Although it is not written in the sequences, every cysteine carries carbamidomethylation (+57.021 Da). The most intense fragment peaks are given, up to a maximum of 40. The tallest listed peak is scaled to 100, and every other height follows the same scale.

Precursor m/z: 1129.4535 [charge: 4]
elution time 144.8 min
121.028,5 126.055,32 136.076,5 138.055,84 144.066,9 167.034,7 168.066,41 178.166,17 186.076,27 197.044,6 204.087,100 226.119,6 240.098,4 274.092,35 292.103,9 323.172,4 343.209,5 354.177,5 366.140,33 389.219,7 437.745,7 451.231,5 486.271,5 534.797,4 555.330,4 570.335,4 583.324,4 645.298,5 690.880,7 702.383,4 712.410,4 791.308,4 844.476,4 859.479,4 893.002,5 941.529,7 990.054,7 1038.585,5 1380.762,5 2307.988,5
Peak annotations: none
Assignment: no reliable match
Precursor neutral mass: 4513.785 Da

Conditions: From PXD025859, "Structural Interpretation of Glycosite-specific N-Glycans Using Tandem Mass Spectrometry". Conditions of this sample: organism: Mus musculus; material: brain; treatment: untreated; extract: C18 desalting, MAX then HILIC glycopeptide enrichment. Proteins were proteolysed with trypsin. Data were collected with HCD fragmentation on Orbitrap Fusion Lumos.